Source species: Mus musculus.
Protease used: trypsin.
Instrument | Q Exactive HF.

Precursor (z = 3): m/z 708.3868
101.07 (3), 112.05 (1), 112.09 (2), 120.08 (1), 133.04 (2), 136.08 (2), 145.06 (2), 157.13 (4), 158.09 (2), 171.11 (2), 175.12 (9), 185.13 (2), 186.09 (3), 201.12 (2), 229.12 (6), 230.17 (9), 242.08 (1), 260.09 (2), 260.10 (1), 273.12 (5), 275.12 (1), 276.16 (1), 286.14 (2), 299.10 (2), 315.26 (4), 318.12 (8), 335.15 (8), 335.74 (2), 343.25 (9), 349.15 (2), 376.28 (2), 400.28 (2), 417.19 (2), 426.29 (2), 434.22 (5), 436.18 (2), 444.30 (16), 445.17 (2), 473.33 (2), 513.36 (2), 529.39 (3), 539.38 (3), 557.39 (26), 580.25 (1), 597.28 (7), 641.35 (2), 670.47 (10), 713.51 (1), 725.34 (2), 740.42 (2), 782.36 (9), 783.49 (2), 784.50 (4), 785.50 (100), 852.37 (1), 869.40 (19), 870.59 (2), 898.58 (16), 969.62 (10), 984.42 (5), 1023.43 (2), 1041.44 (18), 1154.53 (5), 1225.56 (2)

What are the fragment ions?
y1 175.12, y2 335.15, y3 434.22, y4 597.28, y5 725.34, y6 782.36, y7 869.40, y8 984.42, y9 1041.44, y10 1154.53, y11 1225.56, b1 343.25, b2 444.30, b3 557.39, b4 670.47, b5 785.50, b6 898.58, b7 969.62, y1-NH3 158.09, y2-NH3 318.12, y3-NH3 417.19, y4-NH3 580.25, y7-NH3 852.37, y9-H2O 1023.43, b2-H2O 426.29, b3-H2O 539.38, a1 315.26, a3 529.39, a6 870.59, internal SG 145.06, internal LA-CO 157.13, internal LG 171.11, internal LA 185.13, internal GQ 186.09, internal LD-CO 201.12, internal LD 229.12, internal GDS-H2O 242.08, internal GDS 260.09, internal VC(+57.02) 260.10, internal SGQ 273.12, internal LGD 286.14, internal GQY 349.15, internal SGQY 436.18, Imm-Q 101.07, Imm-R-NH3 112.09, Imm-C(cam) 133.04, Imm-Y 136.08, intact tag 230.17

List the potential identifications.
(+229.16)-LTILDLALGDSGQYVC(+57.02)R - 0.99

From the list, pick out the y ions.
y1, y2, y3, y4, y5, y6, y7, y8, y9, y10 and y11.

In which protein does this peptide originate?
Obscurin (Obscn, A2AAJ9), residues 66 to 82.

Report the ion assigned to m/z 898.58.
For m/z 898.58, the assignment is b6: the first 6 residues (LTILDL), charge 1+.

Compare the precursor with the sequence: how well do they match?
With a calculated m/z of 708.3838, the error comes to +4.3 ppm.